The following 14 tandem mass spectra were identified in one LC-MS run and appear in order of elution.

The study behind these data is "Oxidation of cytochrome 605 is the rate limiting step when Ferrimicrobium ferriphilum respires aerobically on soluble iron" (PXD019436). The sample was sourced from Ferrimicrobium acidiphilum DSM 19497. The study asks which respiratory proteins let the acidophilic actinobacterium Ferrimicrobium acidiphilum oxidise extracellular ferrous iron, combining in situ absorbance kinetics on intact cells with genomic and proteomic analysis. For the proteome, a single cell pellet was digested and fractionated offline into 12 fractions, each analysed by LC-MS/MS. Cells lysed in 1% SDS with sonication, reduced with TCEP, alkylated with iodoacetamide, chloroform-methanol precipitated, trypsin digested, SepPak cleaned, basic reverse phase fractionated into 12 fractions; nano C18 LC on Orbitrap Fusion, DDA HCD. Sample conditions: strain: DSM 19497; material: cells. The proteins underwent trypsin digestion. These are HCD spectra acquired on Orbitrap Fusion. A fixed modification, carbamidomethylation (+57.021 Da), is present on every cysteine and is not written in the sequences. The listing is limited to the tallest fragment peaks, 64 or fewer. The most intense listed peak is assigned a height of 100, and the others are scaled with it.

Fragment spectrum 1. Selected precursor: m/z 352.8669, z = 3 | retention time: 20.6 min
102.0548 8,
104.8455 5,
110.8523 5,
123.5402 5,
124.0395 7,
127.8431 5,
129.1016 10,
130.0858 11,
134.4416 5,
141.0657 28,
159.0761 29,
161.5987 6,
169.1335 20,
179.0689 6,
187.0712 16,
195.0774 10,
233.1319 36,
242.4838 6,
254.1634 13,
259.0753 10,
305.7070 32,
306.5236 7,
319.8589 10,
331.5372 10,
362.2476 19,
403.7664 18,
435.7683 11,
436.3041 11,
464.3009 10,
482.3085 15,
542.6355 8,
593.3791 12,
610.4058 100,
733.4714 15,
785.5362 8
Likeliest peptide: GEM[Oxidation]IPRPIK
Estimated confidence: 90%
Close rivals: nothing close
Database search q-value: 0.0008
Protein: DNA-directed RNA polymerase subunit beta' (rpoC, A0A0D8FX28)
Precursor neutral mass: 1055.579 Da
Peak identities: 610.4058 = y5, 305.7070 = y5²⁺, 362.2476 = y6²⁺, 435.7683 = y7²⁺, 187.0712 = b2, 129.1016 = y1-H2O, 130.0858 = y1-NH3, 593.3791 = y5-NH3, 403.7664 = y7-CH4SO²⁺, 159.0761 = a2, 331.5372 = p-CH4SO³⁺, 254.1634 = int PR, 464.3009 = int IPRP, 102.0548 = immonium E

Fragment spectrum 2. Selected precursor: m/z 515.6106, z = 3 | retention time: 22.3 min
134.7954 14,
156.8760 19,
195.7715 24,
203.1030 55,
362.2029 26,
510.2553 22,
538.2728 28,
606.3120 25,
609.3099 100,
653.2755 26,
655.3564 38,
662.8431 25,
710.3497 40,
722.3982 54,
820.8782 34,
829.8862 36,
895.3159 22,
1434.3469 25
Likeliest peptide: VHSVDATIIAEHPR
Estimated confidence: 90%
Close rivals: nothing close
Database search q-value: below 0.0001
Protein: 2-C-methyl-D-erythritol 2,4-cyclodiphosphate synthase (ispDF, A0A0D8FUN2)
Precursor neutral mass: 1543.810 Da
Peak identities: 538.2728 = y4, 722.3982 = y6, 609.3099 = b6, 710.3497 = b7

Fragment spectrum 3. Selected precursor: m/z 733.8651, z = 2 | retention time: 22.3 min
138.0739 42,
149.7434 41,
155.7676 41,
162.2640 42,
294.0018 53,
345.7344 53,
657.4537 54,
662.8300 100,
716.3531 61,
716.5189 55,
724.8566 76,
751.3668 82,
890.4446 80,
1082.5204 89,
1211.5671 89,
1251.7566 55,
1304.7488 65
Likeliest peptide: AALEGATHVSEPER
Estimated confidence: 90%
Close rivals: nothing close
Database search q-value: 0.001
Protein: Exodeoxyribonuclease III (xthA, A0A0D8FS58)
Precursor neutral mass: 1465.716 Da
Peak identities: 716.3531 = y6, 1082.5204 = y10, 1211.5671 = y11, 662.8300 = y12²⁺, 751.3668 = b8, 724.8566 = p-H2O²⁺

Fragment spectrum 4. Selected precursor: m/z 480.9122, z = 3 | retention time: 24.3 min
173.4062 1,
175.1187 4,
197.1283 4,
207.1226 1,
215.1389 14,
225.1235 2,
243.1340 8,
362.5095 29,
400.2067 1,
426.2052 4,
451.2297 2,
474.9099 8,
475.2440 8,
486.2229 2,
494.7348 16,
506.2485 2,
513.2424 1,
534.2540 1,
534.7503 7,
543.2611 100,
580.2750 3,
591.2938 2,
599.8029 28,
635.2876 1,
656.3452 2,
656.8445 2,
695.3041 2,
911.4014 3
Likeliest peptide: EIIPHRDEFER
Estimated confidence: 99%
Close rivals: nothing close
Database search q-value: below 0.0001
Protein: Hydrolase (FEAC_13020, A0A0D8FV39)
Precursor neutral mass: 1439.715 Da
Peak identities: 175.1187 = y1, 451.2297 = y3, 580.2750 = y4, 695.3041 = y5, 426.2052 = y6²⁺, 494.7348 = y7²⁺, 543.2611 = y8²⁺, 362.5095 = y8³⁺, 599.8029 = y9²⁺, 400.2067 = y9³⁺, 656.3452 = y10²⁺, 243.1340 = b2, 486.2229 = y7-NH3²⁺, 534.2540 = y8-H2O²⁺, 534.7503 = y8-NH3²⁺, 591.2938 = y9-NH3²⁺, 225.1235 = b2-H2O, 215.1389 = a2, 474.9099 = p-H2O³⁺, 506.2485 = int PHRD, 635.2876 = int PHRDE, 475.2440 = p-H2O³⁺ 13C, 656.8445 = y10²⁺ 13C

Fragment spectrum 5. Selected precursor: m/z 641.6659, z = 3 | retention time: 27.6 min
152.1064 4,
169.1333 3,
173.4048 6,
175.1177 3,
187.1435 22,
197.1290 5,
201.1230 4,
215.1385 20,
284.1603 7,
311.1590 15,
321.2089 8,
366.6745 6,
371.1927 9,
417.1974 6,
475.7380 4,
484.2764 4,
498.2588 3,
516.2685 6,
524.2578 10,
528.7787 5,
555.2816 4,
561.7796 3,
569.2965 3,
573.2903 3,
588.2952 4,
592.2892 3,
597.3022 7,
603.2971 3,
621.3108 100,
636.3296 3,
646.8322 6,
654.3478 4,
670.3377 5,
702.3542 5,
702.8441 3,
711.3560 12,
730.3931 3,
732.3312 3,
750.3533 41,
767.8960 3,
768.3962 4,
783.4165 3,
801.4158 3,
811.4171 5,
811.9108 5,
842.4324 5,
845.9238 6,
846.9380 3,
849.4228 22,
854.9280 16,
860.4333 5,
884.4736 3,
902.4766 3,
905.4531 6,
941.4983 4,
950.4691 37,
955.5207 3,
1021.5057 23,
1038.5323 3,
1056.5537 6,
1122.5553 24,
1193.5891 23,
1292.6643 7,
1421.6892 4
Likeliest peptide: LTSSIEVATATVEPPHDR
Estimated confidence: 99%
Close rivals: nothing close
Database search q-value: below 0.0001
Protein: HTH-type transcriptional regulator EthR (ethR, A0A0D8FSX9)
Precursor neutral mass: 1921.976 Da
Peak identities: 175.1177 = y1, 524.2578 = y4, 621.3108 = y5, 311.1590 = y5²⁺, 750.3533 = y6, 849.4228 = y7, 950.4691 = y8, 475.7380 = y8²⁺, 1021.5057 = y9, 1122.5553 = y10, 561.7796 = y10²⁺, 1193.5891 = y11, 597.3022 = y11²⁺, 1292.6643 = y12, 646.8322 = y12²⁺, 1421.6892 = y13, 711.3560 = y13²⁺, 767.8960 = y14²⁺, 811.4171 = y15²⁺, 854.9280 = y16²⁺, 905.4531 = y17²⁺, 215.1385 = b2, 730.3931 = b7, 902.4766 = b9, 603.2971 = y5-H2O, 366.6745 = y6-H2O²⁺, 588.2952 = y11-H2O²⁺, 702.3542 = y13-H2O²⁺, 702.8441 = y13-NH3²⁺, 845.9238 = y16-H2O²⁺, 197.1290 = b2-H2O, 284.1603 = b3-H2O, 371.1927 = b4-H2O, 484.2764 = b5-H2O, 783.4165 = b8-H2O, 884.4736 = b9-H2O, 1056.5537 = b11-H2O, 187.1435 = a2, 201.1230 = int SI, 417.1974 = int SSIE, 768.3962 = y14²⁺ 13C

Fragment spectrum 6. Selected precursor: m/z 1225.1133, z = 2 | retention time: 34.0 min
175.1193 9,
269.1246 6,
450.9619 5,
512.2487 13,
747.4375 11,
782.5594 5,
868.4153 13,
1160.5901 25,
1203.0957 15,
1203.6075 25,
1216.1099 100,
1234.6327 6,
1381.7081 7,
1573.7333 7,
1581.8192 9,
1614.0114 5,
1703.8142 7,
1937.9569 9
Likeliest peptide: ERPEQVESIFAGTEETTTGVIR
Estimated confidence: 90%
Close rivals: nothing close
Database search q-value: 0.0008
Protein: Adenosylhomocysteinase (ahcY, A0A0D8FXT6)
Precursor neutral mass: 2448.212 Da
Peak identities: 175.1193 = y1, 747.4375 = y7, 1234.6327 = y12, 1381.7081 = y13, 1581.8192 = y15, 1937.9569 = y18, 1160.5901 = y21²⁺, 512.2487 = b4, 868.4153 = b7, 1573.7333 = b14, 269.1246 = b2-NH3, 1216.1099 = p-H2O²⁺

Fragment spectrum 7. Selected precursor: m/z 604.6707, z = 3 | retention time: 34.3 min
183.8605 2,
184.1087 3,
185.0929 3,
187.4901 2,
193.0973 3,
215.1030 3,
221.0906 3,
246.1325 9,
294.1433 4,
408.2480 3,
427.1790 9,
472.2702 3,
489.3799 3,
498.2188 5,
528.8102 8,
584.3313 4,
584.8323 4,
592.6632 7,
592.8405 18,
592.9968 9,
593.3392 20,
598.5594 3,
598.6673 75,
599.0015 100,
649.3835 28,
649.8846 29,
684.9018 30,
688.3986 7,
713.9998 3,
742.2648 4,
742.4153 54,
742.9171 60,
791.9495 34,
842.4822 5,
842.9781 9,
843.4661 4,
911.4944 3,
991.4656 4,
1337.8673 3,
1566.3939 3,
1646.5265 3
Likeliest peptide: QTVDALQLEIQELRR
Estimated confidence: 99%
Close rivals: nothing close
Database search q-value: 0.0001
Protein: AAA ATPase forming ring-shaped complexes (mpa, A0A0D8FXC0)
Precursor neutral mass: 1810.990 Da
Peak identities: 472.2702 = y7²⁺, 528.8102 = y8²⁺, 592.8405 = y9²⁺, 649.3835 = y10²⁺, 684.9018 = y11²⁺, 742.4153 = y12²⁺, 791.9495 = y13²⁺, 584.3313 = y9-NH3²⁺, 427.1790 = b4-NH3, 498.2188 = b5-NH3, 598.6673 = p-H2O³⁺, 599.0015 = p-NH3³⁺, 215.1030 = int VD, 584.8323 = y9-NH3²⁺ 13C, 593.3392 = y9²⁺ 13C, 649.8846 = y10²⁺ 13C, 742.9171 = y12²⁺ 13C

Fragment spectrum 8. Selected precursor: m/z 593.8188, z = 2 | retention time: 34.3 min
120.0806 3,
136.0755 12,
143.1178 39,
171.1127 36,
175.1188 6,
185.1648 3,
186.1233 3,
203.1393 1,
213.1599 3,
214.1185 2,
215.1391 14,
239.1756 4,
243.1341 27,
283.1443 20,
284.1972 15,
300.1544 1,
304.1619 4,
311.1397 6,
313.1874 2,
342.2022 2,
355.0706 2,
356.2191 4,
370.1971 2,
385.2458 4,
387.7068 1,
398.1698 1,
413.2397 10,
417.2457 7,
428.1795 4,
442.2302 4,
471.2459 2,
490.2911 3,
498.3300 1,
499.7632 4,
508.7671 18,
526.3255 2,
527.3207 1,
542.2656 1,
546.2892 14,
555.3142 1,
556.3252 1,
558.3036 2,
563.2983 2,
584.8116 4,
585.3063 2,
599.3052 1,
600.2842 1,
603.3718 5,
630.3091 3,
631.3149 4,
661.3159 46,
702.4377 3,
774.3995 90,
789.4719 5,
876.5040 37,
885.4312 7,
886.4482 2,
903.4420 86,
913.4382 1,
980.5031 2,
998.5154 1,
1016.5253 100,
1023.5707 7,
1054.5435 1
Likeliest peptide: AVLELDELER
Estimated confidence: 99%
Close rivals: nothing close
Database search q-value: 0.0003
Protein: Bifunctional protein GlmU (glmU2, A0A0D8FUV3)
Precursor neutral mass: 1185.623 Da
Peak identities: 175.1188 = y1, 304.1619 = y2, 417.2457 = y3, 546.2892 = y4, 661.3159 = y5, 774.3995 = y6, 387.7068 = y6²⁺, 903.4420 = y7, 1016.5253 = y8, 508.7671 = y8²⁺, 558.3036 = y9²⁺, 171.1127 = b2, 284.1972 = b3, 413.2397 = b4, 526.3255 = b5, 885.4312 = y7-H2O, 998.5154 = y8-H2O, 499.7632 = y8-H2O²⁺, 143.1178 = a2, 385.2458 = a4, 498.3300 = a5, 584.8116 = p-H2O²⁺, 585.3063 = p-NH3²⁺, 185.1648 = int VL-CO, 213.1599 = int VL, 215.1391 = int LE-CO, 243.1341 = int LE, 342.2022 = int VLE, 356.2191 = int LEL, 471.2459 = int LELD

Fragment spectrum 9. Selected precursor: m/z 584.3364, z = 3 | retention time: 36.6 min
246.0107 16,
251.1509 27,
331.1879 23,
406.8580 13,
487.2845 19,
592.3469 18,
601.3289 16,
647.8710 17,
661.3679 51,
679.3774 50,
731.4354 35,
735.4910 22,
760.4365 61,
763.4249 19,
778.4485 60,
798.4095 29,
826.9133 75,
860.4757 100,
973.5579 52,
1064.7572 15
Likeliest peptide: HLVIESVIEDIEVKK
Estimated confidence: 90%
Close rivals: nothing close
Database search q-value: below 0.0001
Protein: 3-hydroxybutyryl-CoA dehydrogenase (fadB22, A0A0D8FUY7)
Precursor neutral mass: 1749.987 Da
Peak identities: 731.4354 = y6, 860.4757 = y7, 973.5579 = y8, 487.2845 = y8²⁺, 251.1509 = b2, 592.3469 = b5, 679.3774 = b6, 778.4485 = b7, 661.3679 = b6-H2O, 331.1879 = b6-H2O²⁺, 760.4365 = b7-H2O

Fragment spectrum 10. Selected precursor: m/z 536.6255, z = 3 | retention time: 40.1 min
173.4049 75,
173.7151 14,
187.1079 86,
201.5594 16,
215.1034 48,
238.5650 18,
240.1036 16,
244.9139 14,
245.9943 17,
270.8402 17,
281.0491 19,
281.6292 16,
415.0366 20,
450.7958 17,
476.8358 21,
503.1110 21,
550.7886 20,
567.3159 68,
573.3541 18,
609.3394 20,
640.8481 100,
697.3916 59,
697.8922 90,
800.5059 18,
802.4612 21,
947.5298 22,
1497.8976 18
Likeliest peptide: DVIFWM[Oxidation]NLLKANK
Estimated confidence: 90%
Close rivals: nothing close
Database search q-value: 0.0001
Precursor neutral mass: 1606.855 Da
Peak identities: 800.5059 = y7, 947.5298 = y8, 567.3159 = y9²⁺, 640.8481 = y10²⁺, 697.3916 = y11²⁺, 215.1034 = b2, 187.1079 = a2, 697.8922 = y11²⁺ 13C

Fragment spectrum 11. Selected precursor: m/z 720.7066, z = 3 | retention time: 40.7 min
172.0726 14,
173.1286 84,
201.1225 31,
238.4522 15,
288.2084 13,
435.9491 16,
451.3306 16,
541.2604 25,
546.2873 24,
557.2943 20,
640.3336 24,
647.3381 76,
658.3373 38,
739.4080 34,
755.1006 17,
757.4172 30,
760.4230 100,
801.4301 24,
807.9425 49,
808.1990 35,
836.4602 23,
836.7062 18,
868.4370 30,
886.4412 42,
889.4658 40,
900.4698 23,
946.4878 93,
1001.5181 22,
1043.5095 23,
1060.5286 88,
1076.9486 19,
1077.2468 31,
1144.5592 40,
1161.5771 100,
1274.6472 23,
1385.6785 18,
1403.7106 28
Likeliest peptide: TVGDSVVVEITNGELTEEIR
Estimated confidence: 99%
Close rivals: nothing close
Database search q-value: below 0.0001
Protein: Dihydrolipoyl dehydrogenase (pdhD1, A0A0D8FUU0)
Precursor neutral mass: 2159.098 Da
Peak identities: 288.2084 = y2, 546.2873 = y4, 647.3381 = y5, 760.4230 = y6, 889.4658 = y7, 946.4878 = y8, 1060.5286 = y9, 1161.5771 = y10, 1274.6472 = y11, 1403.7106 = y12, 801.4301 = y14²⁺, 201.1225 = b2, 658.3373 = b7, 757.4172 = b8, 886.4412 = b9, 1043.5095 = y9-NH3, 1144.5592 = y10-NH3, 1385.6785 = y12-H2O, 541.2604 = b6-H2O, 640.3336 = b7-H2O, 739.4080 = b8-H2O, 868.4370 = b9-H2O, 173.1286 = a2, 172.0726 = int NG

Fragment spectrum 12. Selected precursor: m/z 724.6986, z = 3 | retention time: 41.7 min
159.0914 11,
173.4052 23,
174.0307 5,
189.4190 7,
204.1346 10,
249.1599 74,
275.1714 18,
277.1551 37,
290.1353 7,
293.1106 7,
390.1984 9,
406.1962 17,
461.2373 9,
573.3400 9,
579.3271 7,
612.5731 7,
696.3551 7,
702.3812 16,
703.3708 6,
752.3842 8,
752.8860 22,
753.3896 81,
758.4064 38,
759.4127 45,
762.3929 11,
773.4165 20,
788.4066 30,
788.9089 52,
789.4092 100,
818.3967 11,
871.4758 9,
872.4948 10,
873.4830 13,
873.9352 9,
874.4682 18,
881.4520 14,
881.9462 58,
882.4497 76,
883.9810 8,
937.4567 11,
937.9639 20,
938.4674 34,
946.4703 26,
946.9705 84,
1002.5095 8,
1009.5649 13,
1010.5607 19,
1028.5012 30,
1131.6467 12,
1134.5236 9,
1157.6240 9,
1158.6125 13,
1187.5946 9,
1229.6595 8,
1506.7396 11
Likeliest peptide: LSGYVLESFSSQTAEVDALR
Estimated confidence: 90%
Close rivals: nothing close
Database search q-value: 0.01
Protein: Bacterial extracellular solute-binding protein (FEAC_02050, A0A0D8FX36)
Precursor neutral mass: 2171.074 Da
Peak identities: 573.3400 = y5, 702.3812 = y6, 773.4165 = y7, 874.4682 = y8, 1002.5095 = y9, 762.3929 = b7, 818.3967 = y15-NH3²⁺

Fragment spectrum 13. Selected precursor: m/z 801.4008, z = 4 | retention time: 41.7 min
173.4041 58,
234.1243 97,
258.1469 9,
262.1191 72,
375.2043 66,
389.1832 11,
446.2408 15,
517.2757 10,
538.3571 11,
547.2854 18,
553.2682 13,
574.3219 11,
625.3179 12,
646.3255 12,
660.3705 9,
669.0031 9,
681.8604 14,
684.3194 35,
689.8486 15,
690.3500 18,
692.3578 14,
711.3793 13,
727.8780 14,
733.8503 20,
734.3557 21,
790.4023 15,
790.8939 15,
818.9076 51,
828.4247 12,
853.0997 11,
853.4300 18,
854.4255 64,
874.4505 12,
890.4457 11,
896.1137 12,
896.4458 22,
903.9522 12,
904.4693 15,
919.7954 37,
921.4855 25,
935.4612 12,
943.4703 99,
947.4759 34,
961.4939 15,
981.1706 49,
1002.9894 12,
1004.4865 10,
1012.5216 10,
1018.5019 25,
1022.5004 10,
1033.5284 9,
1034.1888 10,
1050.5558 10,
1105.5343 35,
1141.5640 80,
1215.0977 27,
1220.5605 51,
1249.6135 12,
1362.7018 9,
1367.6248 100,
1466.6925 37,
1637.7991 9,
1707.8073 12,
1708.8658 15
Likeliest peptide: NFIAAEKFPYQSVAGLVFDSGSYHANLEK
Estimated confidence: 99%
Close rivals: nothing close
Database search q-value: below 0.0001
Protein: Carbon monoxide dehydrogenase large chain (cutL1, A0A0D8FW69)
Precursor neutral mass: 3201.574 Da
Peak identities: 574.3219 = y5, 711.3793 = y6, 874.4505 = y7, 1018.5019 = y9, 1105.5343 = y10, 553.2682 = y10²⁺, 1220.5605 = y11, 1367.6248 = y12, 684.3194 = y12²⁺, 1466.6925 = y13, 733.8503 = y13²⁺, 790.4023 = y14²⁺, 818.9076 = y15²⁺, 854.4255 = y16²⁺, 903.9522 = y17²⁺, 947.4759 = y18²⁺, 1141.5640 = y21²⁺, 1215.0977 = y22²⁺, 853.0997 = y23³⁺, 896.1137 = y24³⁺, 919.7954 = y25³⁺, 943.4703 = y26³⁺, 981.1706 = y27³⁺, 262.1191 = b2, 375.2043 = b3, 446.2408 = b4, 517.2757 = b5, 646.3255 = b6, 921.4855 = b8, 258.1469 = y2-H2O, 1002.9894 = y19-NH3²⁺, 904.4693 = b8-NH3, 689.8486 = b12-H2O²⁺, 234.1243 = a2, 389.1832 = int PYQ, 690.3500 = b12-H2O²⁺ 13C, 734.3557 = y13²⁺ 13C, 853.4300 = y23³⁺ 13C, 896.4458 = y24³⁺ 13C

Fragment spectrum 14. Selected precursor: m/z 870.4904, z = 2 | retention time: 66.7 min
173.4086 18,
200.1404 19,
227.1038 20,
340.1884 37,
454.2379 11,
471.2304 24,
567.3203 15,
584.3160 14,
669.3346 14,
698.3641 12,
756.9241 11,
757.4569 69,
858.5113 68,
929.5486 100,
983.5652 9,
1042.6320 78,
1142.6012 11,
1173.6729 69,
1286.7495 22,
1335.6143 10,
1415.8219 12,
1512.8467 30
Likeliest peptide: NLPELMIATPASLLTR
Estimated confidence: 90%
Close rivals: nothing close
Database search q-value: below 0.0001
Protein: Large ribosomal subunit protein uL4 (rplD, A0A0D8FWT1)
Precursor neutral mass: 1738.966 Da
Peak identities: 757.4569 = y7, 858.5113 = y8, 929.5486 = y9, 1042.6320 = y10, 1173.6729 = y11, 1286.7495 = y12, 1415.8219 = y13, 1512.8467 = y14, 756.9241 = y14²⁺, 454.2379 = b4, 567.3203 = b5, 698.3641 = b6, 200.1404 = a2, 227.1038 = int PE, 340.1884 = int LPE, 471.2304 = int PELM, 584.3160 = int PELMI